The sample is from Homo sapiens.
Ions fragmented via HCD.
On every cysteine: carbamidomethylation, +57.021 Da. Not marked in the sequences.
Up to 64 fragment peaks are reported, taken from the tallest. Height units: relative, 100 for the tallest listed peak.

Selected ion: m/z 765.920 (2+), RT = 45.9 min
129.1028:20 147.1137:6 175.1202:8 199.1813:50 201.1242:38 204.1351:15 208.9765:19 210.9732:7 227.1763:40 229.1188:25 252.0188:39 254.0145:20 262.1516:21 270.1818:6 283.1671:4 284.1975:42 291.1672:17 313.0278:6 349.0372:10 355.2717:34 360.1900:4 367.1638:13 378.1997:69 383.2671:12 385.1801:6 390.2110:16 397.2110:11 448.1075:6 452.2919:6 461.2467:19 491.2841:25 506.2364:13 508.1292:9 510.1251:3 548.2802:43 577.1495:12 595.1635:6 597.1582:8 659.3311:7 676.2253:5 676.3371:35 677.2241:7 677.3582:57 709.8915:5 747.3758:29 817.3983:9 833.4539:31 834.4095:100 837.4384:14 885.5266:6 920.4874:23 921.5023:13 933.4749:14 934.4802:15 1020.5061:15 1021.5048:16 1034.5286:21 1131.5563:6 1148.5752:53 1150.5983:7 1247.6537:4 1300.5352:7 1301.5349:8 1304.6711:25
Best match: LLGVNNSGVWISSGK
Confidence in the match: 0.99
Lower-ranked matches: none in contention
Mods: none | Theoretical neutral mass: 1529.8202 Da | Bonds covered: 12 of 14
Fragment assignments: 129.1028 -> y1-18 | 147.1137 -> y1 | 199.1813 -> a2 | 201.1242 -> internal-IS | 204.1351 -> y2 | 227.1763 -> b2 | 270.1818 -> internal-LGV | 284.1975 -> b3 | 291.1672 -> y3 | 355.2717 -> a4 | 360.1900 -> y4-18 | 378.1997 -> y4 | 383.2671 -> b4 | 491.2841 -> y5 | 677.3582 -> y6 | 833.4539 -> y8 | 920.4874 -> y9 | 1034.5286 -> y10 | 1131.5563 -> y11-17 | 1148.5752 -> y11 | 1247.6537 -> y12 | 1304.6711 -> y13